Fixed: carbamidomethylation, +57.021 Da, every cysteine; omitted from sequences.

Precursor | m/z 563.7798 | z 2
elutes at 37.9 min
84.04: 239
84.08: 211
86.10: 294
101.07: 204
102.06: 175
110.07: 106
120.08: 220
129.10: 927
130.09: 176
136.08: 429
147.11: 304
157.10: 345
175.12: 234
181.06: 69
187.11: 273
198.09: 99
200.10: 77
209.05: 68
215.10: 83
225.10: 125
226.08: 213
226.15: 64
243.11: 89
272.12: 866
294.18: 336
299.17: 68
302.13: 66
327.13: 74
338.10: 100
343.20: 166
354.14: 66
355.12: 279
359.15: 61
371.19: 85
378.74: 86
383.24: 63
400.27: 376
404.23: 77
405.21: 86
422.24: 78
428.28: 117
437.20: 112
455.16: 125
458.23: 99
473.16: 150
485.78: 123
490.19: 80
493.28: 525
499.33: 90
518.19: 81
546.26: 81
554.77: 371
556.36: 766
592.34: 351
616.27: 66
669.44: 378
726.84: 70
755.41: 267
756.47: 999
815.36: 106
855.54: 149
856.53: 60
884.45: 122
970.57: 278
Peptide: QNEYVAQFK, 99%
Mods: none
Theoretical neutral mass: 1125.5455 Da
Backbone bonds with an ion: 7 of 8
Taxon: Nasonia vitripennis
Observed mass: 1125.545 Da
Order taken from the database: Q1-N2
Peak annotations:
129.10,y1-H2O
493.28,y4
136.08,imm. Y
554.77,p-H2O(2+)
592.34,y5
294.18,y2
147.11,y1
355.12,b3-NH3
755.41,y6
84.04,imm. E-H2O
120.08,imm. F
226.08,b2-NH3
84.08,imm. K-NH3
101.07,a1
130.09,y1-NH3
102.06,imm. E
225.10,b2-H2O
884.45,y7
815.36,b7-H2O
243.11,b2
405.21,y3-NH3
518.19,b4-NH3
422.24,y3
404.23,y3-H2O
299.17,internal-VAQ
354.14,b3-H2O
616.27,b5-H2O
Probable second peptide in the scan: GVDVSLGVPKR (2+), giving b2 157.10, y1 175.12, b3 272.12, b4 371.19, y3 400.27, y4 499.33, y5 556.36, y6 669.44, y7 756.47, y8 855.54, y9 970.57

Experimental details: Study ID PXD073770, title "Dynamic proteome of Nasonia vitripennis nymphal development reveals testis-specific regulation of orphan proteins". organism=Nasonia vitripennis. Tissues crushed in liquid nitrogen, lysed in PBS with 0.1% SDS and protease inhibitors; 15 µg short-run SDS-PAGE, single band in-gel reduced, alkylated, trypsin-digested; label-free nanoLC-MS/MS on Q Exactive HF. Digestion enzyme: trypsin. The measurements were made on Q Exactive HF.